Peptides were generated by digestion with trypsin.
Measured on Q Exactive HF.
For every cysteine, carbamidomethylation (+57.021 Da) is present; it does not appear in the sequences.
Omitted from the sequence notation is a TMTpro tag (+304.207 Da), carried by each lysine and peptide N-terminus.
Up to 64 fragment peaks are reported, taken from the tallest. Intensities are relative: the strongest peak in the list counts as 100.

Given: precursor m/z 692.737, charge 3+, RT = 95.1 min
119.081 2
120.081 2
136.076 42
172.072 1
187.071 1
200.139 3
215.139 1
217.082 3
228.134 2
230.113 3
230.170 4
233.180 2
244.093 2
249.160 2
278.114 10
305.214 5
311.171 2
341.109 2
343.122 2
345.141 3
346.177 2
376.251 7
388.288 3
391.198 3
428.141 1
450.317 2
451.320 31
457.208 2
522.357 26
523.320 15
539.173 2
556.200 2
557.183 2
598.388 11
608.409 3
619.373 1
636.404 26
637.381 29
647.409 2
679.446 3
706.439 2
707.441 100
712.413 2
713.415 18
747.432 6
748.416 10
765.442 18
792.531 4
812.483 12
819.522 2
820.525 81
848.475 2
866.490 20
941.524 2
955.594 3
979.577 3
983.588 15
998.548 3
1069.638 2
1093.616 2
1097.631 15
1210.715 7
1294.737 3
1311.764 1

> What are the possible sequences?
1) AFLALYNLTQDAK - confident, 99%

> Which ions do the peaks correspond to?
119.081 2 unassigned
120.081 2 immonium F
136.076 42 immonium Y
172.072 1 unassigned
187.071 1 internal-DA
200.139 3 internal-NL-CO
215.139 1 internal-LT
217.082 3 unassigned
228.134 2 internal-NL
230.113 3 internal-TQ
230.170 4 unassigned
233.180 2 unassigned
244.093 2 internal-QD
249.160 2 unassigned
278.114 10 internal-YN
305.214 5 tag ion
311.171 2 unassigned
341.109 2 unassigned
343.122 2 unassigned
345.141 3 internal-TQD
346.177 2 unassigned
376.251 7 b1
388.288 3 unassigned
391.198 3 internal-LYN
428.141 1 unassigned
450.317 2 unassigned
451.320 31 y1
457.208 2 unassigned
522.357 26 y2
523.320 15 b2
539.173 2 unassigned
556.200 2 unassigned
557.183 2 unassigned
598.388 11 unassigned
608.409 3 a3
619.373 1 y3-H2O
636.404 26 b3
637.381 29 y3
647.409 2 unassigned
679.446 3 a4
706.439 2 unassigned
707.441 100 b4
712.413 2 unassigned
713.415 18 unassigned
747.432 6 y4-H2O
748.416 10 y4-NH3
765.442 18 y4
792.531 4 a5
812.483 12 unassigned
819.522 2 unassigned
820.525 81 b5
848.475 2 y5-H2O
866.490 20 y5
941.524 2 unassigned
955.594 3 a6
979.577 3 y6
983.588 15 b6
998.548 3 unassigned
1069.638 2 a7
1093.616 2 y7
1097.631 15 b7
1210.715 7 b8
1294.737 3 b9-NH3
1311.764 1 b9

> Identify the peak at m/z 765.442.
m/z 765.442 corresponds to y4, i.e. the last 4 residues (QDAK), charge 1+.

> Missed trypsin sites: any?
No, none.

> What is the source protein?
Glutathione S-transferase LANCL1 (Lancl1, Q9QX69), residues 331 to 343.

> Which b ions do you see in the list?
b1, b2, b3, b4, b5, b6, b7, b8 and b9.